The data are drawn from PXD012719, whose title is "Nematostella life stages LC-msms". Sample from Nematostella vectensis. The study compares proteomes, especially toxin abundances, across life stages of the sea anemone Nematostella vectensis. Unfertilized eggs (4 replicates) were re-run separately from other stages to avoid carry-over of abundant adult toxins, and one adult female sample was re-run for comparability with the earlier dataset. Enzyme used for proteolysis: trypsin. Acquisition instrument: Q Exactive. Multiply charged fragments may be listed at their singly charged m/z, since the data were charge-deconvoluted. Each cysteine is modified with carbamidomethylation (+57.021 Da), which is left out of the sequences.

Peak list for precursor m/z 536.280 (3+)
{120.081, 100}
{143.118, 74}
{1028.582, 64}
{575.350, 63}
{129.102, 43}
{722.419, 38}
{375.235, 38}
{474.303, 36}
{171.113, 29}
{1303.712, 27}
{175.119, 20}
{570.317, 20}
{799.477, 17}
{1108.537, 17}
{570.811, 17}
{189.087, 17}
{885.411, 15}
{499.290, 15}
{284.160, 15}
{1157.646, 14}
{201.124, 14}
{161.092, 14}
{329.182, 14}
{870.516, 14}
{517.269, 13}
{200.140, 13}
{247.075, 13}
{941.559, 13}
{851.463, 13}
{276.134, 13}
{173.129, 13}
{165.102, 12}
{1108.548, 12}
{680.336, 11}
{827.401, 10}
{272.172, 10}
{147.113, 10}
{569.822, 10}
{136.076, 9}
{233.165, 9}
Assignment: GLAKEPCEFTVVTR
Estimated confidence: confident
Close rivals: none close
Formula: C70H115N19O22S | Calculated mass: 1605.8185 Da | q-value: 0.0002 | Measured neutral mass: 1605.818 Da
Peak annotations:
120.081: Imm-F
143.118: a2+
171.113: b2+
173.129: internal-TV-CO
175.119: y1+
200.140: internal-AK
201.124: internal-TV
329.182: internal-AKE
375.235: y3+
474.303: y4+
499.290: b5+
517.269: y13+++
575.350: y5+
722.419: y6+
851.463: y7+
885.411: b8+
1108.548: y9+